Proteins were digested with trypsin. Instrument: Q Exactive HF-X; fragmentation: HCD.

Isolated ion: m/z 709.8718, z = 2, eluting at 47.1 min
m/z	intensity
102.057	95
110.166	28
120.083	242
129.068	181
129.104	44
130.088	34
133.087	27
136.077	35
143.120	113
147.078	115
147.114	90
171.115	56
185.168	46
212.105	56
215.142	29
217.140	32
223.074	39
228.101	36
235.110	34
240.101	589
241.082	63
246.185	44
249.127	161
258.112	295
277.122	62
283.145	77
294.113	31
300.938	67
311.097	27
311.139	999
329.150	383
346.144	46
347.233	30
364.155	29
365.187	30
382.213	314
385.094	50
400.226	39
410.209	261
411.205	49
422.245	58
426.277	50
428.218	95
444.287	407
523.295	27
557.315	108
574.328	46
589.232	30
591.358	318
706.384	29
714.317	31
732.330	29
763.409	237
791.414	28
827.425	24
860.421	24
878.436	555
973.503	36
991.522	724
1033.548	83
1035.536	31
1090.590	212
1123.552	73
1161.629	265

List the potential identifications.
EQAVIDGDFPTVK (99%)

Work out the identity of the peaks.
m/z 102.057: a1
m/z 120.083: imm F
m/z 129.104: y1-18
m/z 130.088: y1-17
m/z 143.120: internal-AV-28
m/z 147.114: y1
m/z 171.115: internal-AV
m/z 240.101: b2-18
m/z 241.082: b2-17
m/z 246.185: y2
m/z 258.112: b2
m/z 311.139: b3-18
m/z 329.150: b3
m/z 347.233: y3
m/z 400.226: a4
m/z 410.209: b4-18
m/z 426.277: y4-18
m/z 428.218: b4
m/z 444.287: y4
m/z 523.295: b5-18
m/z 574.328: y5-17
m/z 591.358: y5
m/z 706.384: y6
m/z 763.409: y7
m/z 860.421: y8-18
m/z 878.436: y8
m/z 973.503: y9-18
m/z 991.522: y9
m/z 1090.590: y10
m/z 1161.629: y11

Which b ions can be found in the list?
b2, b3 and b4.

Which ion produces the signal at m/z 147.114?
The identity of the m/z 147.114 peak is y1: the last residue (K), charge 1+.

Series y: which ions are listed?
y1, y2, y3, y4, y5, y6, y7, y8, y9, y10 and y11.